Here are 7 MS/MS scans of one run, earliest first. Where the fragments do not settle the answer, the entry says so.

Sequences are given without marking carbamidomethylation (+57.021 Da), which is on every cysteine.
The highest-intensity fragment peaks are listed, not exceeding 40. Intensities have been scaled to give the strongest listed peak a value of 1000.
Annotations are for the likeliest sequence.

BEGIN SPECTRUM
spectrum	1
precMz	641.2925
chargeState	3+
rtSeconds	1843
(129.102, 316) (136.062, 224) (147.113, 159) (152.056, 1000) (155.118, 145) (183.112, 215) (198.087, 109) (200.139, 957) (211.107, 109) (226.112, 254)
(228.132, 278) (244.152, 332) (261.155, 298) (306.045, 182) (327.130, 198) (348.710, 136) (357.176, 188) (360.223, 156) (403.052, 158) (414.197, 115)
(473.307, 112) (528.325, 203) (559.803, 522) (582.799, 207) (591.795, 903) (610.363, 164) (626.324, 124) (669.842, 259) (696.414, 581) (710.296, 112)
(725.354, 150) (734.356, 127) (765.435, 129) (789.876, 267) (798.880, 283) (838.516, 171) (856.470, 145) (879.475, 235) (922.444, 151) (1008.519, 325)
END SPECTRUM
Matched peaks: {"y1-H2O": 129.102, "y1": 147.113, "a2": 200.139, "b2-NH3": 211.107, "b2": 228.132, "y7(2+)": 348.710, "b3": 357.176, "y5": 528.325, "y13-H3PO4(2+)": 626.324, "y14-H3PO4(2+)": 669.842, "y7": 696.414, "y15-H3PO4(2+)": 734.356, "y8-H3PO4": 765.435, "y16-H3PO4(2+)": 798.880, "y9-H3PO4": 879.475, "y10-H3PO4": 1008.519}
Hits:
1. NLEESSGVENS[+79.9663]PAGARPK - fairly confident
Mass error: -1.1 ppm; Cleavage: one end was not made by the enzyme; Residues whose order the peaks leave open: N1-L2, E4-S11, P12-A13, G14-P17

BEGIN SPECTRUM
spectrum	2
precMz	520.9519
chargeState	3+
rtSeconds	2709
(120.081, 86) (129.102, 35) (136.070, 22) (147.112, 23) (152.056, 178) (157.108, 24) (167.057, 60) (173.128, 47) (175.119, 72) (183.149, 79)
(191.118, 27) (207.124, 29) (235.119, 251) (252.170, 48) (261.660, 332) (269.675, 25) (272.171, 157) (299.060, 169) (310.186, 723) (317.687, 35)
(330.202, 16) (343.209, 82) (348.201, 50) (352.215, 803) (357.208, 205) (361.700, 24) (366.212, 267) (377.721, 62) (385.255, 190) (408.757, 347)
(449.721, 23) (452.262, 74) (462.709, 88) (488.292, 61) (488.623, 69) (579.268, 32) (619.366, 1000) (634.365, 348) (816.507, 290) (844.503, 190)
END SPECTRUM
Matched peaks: {"y1-H2O": 157.108, "y1": 175.119, "int. PH-CO": 207.124, "int. PH": 235.119, "y4(2+)": 261.660, "y2": 272.171, "y5(2+)": 310.186, "b6-H3PO4(2+)": 317.687, "int. IPH": 348.201, "b7-H3PO4(2+)": 366.212, "y3": 385.255, "b4": 452.262, "precursor-H3PO4(3+)": 488.292, "precursor-H3PO4(3+) M+1": 488.623, "y5": 619.366, "b6-H3PO4": 634.365, "b8-H3PO4": 844.503}
Hits:
1. RPPTLS[+79.9663]PIPHIPR - confident
Mass error: +0.1 ppm; Cleavage: one end was not made by the enzyme; Residues whose order the peaks leave open: R1-T4, L5-I8

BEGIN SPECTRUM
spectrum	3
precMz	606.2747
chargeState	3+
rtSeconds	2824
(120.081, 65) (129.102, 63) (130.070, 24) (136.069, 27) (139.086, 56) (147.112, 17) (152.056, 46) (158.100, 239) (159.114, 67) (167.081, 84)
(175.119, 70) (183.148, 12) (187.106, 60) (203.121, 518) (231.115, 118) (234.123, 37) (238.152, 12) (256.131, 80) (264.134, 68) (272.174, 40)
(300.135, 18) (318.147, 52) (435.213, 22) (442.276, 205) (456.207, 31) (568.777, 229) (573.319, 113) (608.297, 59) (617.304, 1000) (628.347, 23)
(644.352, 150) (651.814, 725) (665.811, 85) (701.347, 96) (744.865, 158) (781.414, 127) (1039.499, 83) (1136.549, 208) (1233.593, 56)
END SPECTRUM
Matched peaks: {"int. VS-CO": 159.114, "y1": 175.119, "int. VS": 187.106, "a2": 203.121, "b2": 231.115, "b3-H2O": 300.135, "b3": 318.147, "y4": 442.276, "y10(2+)": 568.777, "y5": 573.319, "y11-H2O(2+)": 608.297, "y11(2+)": 617.304, "y6": 644.352, "y12-H3PO4(2+)": 651.814, "y13-H3PO4(2+)": 701.347, "y14-H3PO4(2+)": 744.865, "y7": 781.414, "y9": 1039.499, "y10": 1136.549, "y11": 1233.593}
Hits:
1. MVSVS[+79.9663]PPEEHAMPIGR - confident
Mass error: -1.4 ppm; Cleavage: one end was not made by the enzyme; Residues whose order the peaks leave open: M1-V2, V4-S5, P13-G15

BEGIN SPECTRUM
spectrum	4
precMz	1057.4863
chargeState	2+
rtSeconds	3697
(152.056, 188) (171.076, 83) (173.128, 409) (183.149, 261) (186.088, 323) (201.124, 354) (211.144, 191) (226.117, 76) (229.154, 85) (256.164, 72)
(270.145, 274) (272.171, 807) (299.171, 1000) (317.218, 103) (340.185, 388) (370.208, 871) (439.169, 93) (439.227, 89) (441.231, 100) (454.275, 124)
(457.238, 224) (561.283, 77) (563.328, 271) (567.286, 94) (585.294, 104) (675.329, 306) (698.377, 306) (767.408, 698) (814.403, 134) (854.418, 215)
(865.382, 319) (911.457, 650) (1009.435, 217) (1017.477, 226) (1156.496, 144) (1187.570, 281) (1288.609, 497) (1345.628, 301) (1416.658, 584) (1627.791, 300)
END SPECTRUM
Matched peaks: {"a2": 173.128, "int. PL-CO": 183.149, "b2": 201.124, "int. PL": 211.144, "b3-H2O": 270.145, "y2": 272.171, "int. PLE": 340.185, "y3": 439.169, "int. TPLE": 441.231, "y4-H3PO4": 454.275, "y7-H3PO4": 767.408, "y15-H3PO4(2+)": 814.403, "y7": 865.382, "y9-H3PO4": 911.457, "y9": 1009.435, "y10": 1156.496, "y11-H3PO4": 1187.570, "y12-H3PO4": 1288.609, "y15-H3PO4": 1627.791}
Hits:
1. SLSTPLETEFGSPSELS[+79.9663]PR - confident
Mass error: -1.7 ppm; Cleavage: one end was not made by the enzyme; Residues whose order the peaks leave open: S1-L2, S3-E9, G11-S12, P13-L16, P18-R19

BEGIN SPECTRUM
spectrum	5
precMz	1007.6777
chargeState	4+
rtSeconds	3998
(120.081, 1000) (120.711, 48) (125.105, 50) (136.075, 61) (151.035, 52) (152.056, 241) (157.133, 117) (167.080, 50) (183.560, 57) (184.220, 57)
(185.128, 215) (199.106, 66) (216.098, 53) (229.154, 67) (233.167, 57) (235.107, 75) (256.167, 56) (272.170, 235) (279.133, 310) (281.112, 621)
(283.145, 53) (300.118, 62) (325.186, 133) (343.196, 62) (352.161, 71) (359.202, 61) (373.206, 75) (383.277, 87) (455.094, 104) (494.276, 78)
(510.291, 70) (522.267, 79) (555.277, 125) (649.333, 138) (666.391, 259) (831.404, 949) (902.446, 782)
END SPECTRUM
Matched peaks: {"imm(F)": 120.081, "imm(Y)": 136.075, "a2": 157.133, "b2": 185.128, "int. TP": 199.106, "int. SQ": 216.098, "int. FS": 235.107, "b3": 256.167, "y2": 272.170, "b4-H2O": 325.186, "b4": 343.196, "y12(2+)": 649.333, "y7": 831.404, "y8": 902.446}
Hits:
1. ALASIYS[+79.9663]PDHS[+79.9663]SNNFSSS[+79.9663]PSTPVGSPQGLAGTSQWPR - doubtful
2. ALASIYS[+79.9663]PDHS[+79.9663]SNNFSSSPSTPVGS[+79.9663]PQGLAGTSQWPR - doubtful
3. ALASIY[+79.9663]S[+79.9663]PDHSSNNFSSS[+79.9663]PSTPVGSPQGLAGTSQWPR - doubtful
Too few site-determining ions to place the modification firmly.

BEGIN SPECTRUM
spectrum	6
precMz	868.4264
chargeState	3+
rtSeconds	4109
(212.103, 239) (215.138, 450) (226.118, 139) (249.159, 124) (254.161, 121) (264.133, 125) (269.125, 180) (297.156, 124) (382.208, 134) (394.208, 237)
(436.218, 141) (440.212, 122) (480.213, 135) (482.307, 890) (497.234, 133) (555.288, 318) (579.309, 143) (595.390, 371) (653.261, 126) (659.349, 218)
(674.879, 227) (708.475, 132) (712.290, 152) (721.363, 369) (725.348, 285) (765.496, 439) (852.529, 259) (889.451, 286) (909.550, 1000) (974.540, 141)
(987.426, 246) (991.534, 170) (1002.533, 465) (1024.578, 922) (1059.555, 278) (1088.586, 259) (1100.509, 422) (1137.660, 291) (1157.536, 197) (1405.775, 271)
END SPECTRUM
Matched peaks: {"y10": 1002.533, "y11": 1059.555}
Hits:
1. AQAGMYHCLAELPTGAAASAPVM[+15.9949]LR selected as M+1 - doubtful
2. QGFGDPAGEHWLGNEVVHQLTRR - doubtful
Different peptides fit this precursor.

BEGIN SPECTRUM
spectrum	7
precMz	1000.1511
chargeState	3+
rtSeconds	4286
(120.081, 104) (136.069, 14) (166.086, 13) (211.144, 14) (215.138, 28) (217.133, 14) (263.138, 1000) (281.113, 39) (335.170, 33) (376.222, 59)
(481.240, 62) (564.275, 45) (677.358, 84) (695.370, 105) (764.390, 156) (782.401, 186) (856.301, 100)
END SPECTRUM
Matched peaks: {"b2": 263.138, "y5": 564.275, "y6": 677.358, "y13-H2O(2+)": 782.401}
Hits:
1. VYHLSYLHN[+0.9840]CET[+79.9663]RRGQILLWSGSK - tentative
2. VYHLSYLHNCET[+79.9663]RRGQ[+0.9840]ILLWSGSK - doubtful

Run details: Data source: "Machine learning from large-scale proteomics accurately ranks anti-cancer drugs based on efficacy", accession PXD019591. Origin (species): Homo sapiens. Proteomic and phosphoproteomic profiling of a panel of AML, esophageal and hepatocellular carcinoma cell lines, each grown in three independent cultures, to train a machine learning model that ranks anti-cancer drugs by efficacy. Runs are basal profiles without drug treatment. Sample details: material: cancer cell line. The proteins had been digested by trypsin. Instrument | Q Exactive Plus.